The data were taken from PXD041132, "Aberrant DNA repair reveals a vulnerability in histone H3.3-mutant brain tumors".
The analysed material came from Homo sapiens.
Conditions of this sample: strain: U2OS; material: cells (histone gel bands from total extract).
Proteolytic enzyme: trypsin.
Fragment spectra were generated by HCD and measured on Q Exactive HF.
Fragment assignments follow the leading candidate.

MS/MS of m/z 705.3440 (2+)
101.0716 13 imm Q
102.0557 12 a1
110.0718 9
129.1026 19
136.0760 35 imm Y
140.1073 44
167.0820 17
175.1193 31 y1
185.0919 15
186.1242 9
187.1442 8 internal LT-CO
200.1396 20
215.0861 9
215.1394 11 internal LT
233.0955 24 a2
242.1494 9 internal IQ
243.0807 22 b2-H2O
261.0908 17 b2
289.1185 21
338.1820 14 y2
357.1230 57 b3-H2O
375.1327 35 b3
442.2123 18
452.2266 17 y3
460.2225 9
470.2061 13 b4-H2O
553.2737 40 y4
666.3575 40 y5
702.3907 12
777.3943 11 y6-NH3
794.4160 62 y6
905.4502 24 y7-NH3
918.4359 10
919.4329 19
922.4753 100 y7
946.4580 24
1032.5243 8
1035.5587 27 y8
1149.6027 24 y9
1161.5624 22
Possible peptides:
#1 EMNIQQLTNYR, probability 99%
Intensity explained: 69%
Backbone bonds with an ion: 9 of 10
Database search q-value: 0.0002
Protein match: Calretinin (CALB2, P22676)
Protein positions: 234-244
Observed mass: 1408.673 Da
Residues whose order the peaks leave open: E1-M2